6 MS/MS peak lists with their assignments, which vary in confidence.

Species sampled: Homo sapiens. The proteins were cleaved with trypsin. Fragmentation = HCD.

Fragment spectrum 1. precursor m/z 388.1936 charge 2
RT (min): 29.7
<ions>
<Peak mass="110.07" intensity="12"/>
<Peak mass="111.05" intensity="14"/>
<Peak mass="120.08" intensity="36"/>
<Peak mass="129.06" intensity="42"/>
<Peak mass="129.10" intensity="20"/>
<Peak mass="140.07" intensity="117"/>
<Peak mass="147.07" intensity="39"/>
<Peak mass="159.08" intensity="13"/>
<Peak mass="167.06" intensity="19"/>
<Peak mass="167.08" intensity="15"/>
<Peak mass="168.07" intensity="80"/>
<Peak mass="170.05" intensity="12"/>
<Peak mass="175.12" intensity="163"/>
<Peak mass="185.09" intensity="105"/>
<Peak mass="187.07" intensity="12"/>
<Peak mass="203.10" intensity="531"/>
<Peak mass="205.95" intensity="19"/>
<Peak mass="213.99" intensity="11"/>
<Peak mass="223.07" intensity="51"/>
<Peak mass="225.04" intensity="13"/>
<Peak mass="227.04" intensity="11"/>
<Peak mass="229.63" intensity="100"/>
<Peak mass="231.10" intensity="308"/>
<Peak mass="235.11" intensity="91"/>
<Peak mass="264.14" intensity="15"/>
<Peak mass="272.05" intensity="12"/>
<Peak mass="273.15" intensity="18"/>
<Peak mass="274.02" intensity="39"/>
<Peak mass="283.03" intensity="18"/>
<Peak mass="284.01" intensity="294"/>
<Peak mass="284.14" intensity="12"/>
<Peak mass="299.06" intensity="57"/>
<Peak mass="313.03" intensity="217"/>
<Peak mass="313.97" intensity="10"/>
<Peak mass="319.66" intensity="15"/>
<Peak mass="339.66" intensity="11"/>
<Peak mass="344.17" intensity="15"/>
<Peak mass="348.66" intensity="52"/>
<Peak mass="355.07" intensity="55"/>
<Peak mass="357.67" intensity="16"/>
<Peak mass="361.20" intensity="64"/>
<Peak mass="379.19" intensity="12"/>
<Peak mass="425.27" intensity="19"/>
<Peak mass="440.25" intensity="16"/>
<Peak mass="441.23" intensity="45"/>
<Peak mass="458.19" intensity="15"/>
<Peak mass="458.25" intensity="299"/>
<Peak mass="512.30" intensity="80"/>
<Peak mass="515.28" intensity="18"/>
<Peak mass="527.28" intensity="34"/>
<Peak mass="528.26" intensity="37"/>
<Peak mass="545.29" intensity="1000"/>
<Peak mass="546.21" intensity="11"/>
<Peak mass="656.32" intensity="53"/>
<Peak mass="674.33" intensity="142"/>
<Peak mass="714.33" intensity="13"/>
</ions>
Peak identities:
545.29	y4
203.10	a2
231.10	b2
458.25	y3
175.12	y1
674.33	y5
185.09	int SP
361.20	y2
656.32	y5-H2O
441.23	y3-NH3
528.26	y4-NH3
527.28	y4-H2O
273.15	y4++
440.25	y3-H2O
344.17	y2-NH3
167.08	int SP-H2O
264.14	y4-H2O++
379.19	parent-H2O++
284.14	int PW
Interpretation: TESPWR (99%)

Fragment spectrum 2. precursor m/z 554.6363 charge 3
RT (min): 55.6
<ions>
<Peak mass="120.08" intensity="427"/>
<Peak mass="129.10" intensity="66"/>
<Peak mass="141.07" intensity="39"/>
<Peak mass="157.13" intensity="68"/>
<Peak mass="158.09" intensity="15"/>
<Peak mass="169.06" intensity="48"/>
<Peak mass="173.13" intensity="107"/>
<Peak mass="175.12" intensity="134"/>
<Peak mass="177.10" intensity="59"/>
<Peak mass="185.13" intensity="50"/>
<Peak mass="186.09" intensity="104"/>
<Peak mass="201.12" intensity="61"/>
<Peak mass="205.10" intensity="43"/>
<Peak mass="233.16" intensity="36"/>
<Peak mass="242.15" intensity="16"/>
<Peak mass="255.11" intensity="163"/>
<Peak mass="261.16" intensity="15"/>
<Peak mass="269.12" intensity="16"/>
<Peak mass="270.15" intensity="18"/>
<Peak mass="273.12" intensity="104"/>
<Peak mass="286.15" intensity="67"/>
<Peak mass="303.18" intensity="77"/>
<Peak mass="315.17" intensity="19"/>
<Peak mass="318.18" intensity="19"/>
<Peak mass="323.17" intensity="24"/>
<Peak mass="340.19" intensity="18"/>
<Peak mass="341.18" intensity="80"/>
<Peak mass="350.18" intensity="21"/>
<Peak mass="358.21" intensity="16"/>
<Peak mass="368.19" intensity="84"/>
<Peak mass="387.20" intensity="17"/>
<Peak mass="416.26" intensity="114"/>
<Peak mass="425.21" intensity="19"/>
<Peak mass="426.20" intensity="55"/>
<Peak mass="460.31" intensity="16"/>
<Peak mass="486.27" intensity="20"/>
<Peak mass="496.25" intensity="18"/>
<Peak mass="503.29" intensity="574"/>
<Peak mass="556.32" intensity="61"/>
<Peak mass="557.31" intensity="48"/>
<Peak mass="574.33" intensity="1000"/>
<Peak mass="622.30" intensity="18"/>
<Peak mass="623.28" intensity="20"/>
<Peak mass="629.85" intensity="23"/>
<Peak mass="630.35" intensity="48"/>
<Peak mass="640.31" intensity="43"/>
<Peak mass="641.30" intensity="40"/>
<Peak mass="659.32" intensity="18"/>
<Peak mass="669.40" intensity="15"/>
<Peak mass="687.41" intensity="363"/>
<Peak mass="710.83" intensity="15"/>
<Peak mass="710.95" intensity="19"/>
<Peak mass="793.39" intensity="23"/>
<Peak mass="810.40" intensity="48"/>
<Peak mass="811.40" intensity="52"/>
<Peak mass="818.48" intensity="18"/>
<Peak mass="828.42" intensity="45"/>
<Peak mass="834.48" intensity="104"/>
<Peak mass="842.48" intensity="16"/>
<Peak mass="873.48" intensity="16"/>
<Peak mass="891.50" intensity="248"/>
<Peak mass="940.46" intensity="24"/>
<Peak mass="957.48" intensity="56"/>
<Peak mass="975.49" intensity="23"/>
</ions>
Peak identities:
574.33	y5
503.29	y4
120.08	F immonium
687.41	y6
891.50	y8
255.11	b3-H2O
175.12	y1
416.26	y3
173.13	int SI-CO
186.09	b2
834.48	y7
273.12	b3
368.19	b4-H2O
303.18	y2
157.13	int LA-CO
286.15	y2-NH3
201.12	int SI
556.32	y5-H2O
177.10	int GF-CO
957.48	b10-H2O
185.13	int LA
169.06	b2-NH3
828.42	b9
640.31	b7-H2O
205.10	int GF
233.16	int FL-CO
975.49	b10
629.85	y12-H2O++
486.27	y4-NH3
318.18	int IGF
315.17	int NSI
496.25	b5-H2O
242.15	int IQ
669.40	y6-H2O
158.09	a2
261.16	int FL
Interpretation: ANSIQGSIGFLASLQR (99%)

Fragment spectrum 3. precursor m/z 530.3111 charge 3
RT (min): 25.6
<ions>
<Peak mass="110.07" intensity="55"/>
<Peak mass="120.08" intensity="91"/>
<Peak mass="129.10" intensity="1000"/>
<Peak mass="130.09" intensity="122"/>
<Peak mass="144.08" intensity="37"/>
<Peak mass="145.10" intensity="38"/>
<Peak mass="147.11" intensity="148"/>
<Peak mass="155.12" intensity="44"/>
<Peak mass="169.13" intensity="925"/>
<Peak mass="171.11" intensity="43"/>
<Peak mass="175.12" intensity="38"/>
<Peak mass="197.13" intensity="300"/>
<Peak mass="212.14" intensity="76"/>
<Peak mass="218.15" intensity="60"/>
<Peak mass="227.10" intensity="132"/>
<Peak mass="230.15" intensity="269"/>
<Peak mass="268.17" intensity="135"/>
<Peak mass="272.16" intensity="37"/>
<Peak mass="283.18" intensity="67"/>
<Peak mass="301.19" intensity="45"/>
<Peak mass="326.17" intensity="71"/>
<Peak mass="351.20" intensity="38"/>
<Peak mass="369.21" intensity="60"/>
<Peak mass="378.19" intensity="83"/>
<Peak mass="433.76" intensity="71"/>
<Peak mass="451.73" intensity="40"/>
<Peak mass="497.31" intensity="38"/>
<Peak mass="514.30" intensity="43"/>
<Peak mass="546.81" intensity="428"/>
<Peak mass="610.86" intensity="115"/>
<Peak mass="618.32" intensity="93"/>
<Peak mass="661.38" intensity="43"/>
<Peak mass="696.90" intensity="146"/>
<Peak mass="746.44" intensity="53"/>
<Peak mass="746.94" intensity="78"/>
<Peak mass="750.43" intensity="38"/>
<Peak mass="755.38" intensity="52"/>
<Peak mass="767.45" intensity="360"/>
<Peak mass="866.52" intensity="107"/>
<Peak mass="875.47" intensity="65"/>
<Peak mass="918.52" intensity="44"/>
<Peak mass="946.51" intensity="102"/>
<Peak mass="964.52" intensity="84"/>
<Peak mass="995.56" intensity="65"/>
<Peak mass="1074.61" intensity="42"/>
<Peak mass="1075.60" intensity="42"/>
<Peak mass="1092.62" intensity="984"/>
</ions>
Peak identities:
129.10	y1-H2O
1092.62	y10
169.13	a2
546.81	y10++
767.45	y7
197.13	b2
230.15	int TK
147.11	y1
696.90	y13++
268.17	b3
227.10	int PE
130.09	y1-NH3
610.86	y11++
866.52	y8
746.94	y14++ isotope
212.14	int TK-H2O
326.17	int PEV
433.76	y8++
283.18	int ATK-H2O
995.56	y9
369.21	b4
218.15	y2
746.44	y14++
301.19	int ATK
514.30	y5
171.11	int VA
661.38	y12++
1074.61	y10-H2O
1075.60	y10-NH3
497.31	b5
351.20	b4-H2O
750.43	y7-NH3
145.10	y3++
272.16	y3-NH3
Interpretation: PVATKPEVPRPQAAK (99%)

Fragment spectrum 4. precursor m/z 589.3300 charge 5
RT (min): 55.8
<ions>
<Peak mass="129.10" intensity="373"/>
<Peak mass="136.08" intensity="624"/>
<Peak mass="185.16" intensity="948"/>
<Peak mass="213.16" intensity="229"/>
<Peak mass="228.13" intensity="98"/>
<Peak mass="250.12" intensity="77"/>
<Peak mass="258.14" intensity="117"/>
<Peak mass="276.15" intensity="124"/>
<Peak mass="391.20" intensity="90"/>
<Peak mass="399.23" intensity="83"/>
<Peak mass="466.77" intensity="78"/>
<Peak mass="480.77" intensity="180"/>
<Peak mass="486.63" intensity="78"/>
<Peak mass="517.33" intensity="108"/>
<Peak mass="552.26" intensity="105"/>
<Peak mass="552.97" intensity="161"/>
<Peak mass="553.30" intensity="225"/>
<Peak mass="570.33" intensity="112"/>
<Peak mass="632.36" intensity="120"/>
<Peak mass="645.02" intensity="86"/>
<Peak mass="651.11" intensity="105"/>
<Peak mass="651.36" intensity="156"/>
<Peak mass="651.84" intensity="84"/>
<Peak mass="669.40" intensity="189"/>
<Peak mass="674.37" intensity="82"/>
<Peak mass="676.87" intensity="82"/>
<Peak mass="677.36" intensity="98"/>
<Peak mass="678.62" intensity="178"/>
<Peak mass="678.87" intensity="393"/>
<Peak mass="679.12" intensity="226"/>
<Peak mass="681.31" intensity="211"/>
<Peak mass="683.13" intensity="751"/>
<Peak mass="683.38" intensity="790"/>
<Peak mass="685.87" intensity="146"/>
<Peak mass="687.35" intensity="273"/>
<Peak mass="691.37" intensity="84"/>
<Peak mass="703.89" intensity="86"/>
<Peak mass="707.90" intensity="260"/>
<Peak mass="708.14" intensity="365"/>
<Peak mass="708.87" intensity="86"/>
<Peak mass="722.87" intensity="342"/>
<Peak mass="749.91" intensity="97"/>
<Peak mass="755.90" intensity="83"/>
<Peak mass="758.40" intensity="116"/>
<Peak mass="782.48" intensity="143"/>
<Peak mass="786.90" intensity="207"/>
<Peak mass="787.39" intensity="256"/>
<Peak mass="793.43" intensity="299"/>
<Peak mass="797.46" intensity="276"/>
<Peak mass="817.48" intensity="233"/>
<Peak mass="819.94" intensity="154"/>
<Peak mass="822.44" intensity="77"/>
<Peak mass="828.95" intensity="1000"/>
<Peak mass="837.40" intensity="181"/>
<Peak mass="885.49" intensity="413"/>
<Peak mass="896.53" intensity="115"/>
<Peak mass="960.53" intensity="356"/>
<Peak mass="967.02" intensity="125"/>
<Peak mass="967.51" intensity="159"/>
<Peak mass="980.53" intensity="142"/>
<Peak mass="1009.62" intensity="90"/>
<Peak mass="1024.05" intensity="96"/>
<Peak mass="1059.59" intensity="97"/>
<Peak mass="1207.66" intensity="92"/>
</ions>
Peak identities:
828.95	y14++
185.16	a2
136.08	Y immonium
885.49	y15++
129.10	y1-H2O
793.43	y13++
817.48	y7
213.16	b2
553.30	y14+++ isotope
669.40	b6
552.97	y14+++
819.94	y14-H2O++
685.87	y11++
782.48	b7
980.53	y8
967.02	y16++
276.15	y2
632.36	y5
258.14	y2-H2O
517.33	y4
677.36	y11-NH3++
228.13	int VQ
749.91	y12++
1024.05	y17++
1207.66	y10
391.20	int LNY
1009.62	b9
645.02	y16+++
676.87	y11-H2O++
Interpretation: LVQTRAILNYIASKYNLYGKDIKEK as its M+1 isotope (50%) / LVQTRAILN(deam)YIASKYNLYGKDIKEK (40%)

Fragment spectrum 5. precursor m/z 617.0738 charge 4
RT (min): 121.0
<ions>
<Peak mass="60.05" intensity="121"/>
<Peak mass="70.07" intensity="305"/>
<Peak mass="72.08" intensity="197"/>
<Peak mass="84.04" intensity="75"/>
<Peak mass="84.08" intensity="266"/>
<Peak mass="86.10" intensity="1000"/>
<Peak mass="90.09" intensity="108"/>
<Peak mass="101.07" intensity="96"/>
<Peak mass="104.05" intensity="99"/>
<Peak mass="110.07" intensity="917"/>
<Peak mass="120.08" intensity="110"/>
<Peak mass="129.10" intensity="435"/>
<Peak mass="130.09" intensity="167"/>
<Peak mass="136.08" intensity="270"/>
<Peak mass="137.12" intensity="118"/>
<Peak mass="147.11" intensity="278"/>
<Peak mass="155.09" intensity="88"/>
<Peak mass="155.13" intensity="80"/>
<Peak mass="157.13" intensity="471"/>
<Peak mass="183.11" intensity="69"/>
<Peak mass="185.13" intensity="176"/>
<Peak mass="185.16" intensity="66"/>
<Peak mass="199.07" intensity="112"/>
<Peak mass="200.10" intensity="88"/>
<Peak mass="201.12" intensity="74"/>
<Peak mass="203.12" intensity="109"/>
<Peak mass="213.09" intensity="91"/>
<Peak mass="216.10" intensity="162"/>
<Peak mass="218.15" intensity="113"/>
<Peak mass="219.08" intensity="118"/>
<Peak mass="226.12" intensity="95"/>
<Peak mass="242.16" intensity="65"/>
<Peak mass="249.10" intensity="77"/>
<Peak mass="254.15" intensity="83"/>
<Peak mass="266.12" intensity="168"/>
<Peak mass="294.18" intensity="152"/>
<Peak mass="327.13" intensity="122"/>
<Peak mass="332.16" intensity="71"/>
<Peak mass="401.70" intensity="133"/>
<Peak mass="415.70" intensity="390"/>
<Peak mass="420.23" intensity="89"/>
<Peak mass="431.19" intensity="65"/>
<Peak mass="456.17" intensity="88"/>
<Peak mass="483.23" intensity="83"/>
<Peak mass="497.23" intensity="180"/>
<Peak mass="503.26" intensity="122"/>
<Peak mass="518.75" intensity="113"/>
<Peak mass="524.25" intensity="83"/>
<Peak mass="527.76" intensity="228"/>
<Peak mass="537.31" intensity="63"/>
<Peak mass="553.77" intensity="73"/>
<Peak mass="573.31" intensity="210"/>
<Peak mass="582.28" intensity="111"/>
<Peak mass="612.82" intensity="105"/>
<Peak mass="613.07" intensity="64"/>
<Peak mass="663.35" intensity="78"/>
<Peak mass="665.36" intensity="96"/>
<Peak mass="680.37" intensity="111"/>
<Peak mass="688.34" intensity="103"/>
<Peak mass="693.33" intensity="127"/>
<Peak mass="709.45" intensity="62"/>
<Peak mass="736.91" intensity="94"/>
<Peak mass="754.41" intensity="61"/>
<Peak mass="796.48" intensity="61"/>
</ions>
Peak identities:
86.10	L/I immonium
110.07	H immonium
157.13	int LA-CO
129.10	y1-H2O
415.70	b7++
147.11	y1
136.08	Y immonium
84.08	K-NH3 immonium
72.08	V immonium
497.23	b8++
185.13	int LA
266.12	b2
130.09	y1-NH3
693.33	b6
218.15	y2
680.37	y13++
582.28	b10++
612.82	parent-NH3++++
104.05	M immonium
101.07	Q immonium
736.91	y14++
420.23	y4
200.10	int QA
663.35	y6
249.10	b2-NH3
84.04	Q-NH3 immonium
201.12	y2-NH3
553.77	b9++
332.16	y3-NH3
613.07	parent-NH3++++ isotope
Interpretation: HQAQIDHYLGLANKNVKDAMAK (90%)

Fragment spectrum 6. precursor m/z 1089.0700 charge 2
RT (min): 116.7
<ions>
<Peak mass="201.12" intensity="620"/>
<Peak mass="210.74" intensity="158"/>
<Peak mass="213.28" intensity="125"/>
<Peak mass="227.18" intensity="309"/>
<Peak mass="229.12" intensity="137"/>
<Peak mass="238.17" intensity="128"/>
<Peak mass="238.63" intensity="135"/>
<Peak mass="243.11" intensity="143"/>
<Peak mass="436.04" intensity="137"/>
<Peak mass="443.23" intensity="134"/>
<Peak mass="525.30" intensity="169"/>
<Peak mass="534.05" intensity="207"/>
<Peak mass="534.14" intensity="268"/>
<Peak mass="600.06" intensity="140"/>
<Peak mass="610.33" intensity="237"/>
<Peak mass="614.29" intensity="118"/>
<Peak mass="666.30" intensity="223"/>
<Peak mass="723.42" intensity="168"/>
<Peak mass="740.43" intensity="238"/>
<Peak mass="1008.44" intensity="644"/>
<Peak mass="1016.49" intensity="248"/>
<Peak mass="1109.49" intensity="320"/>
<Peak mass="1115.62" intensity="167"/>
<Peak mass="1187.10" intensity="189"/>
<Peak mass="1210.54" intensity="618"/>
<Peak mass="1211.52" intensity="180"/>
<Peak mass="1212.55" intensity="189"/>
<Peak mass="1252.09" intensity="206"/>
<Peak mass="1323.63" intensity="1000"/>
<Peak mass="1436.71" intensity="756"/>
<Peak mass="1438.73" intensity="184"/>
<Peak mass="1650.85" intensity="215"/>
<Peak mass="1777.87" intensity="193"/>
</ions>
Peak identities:
1323.63	y12
1436.71	y13
1008.44	y9
201.12	int ID-CO
1210.54	y11
1109.49	y10
227.18	b2
740.43	b8
666.30	y5
1777.87	y17
723.42	b8-NH3
243.11	int GAN
229.12	int ID
Interpretation: ILATGANVILTTGGIDDMC(cam)LK as its M+1 isotope (90%)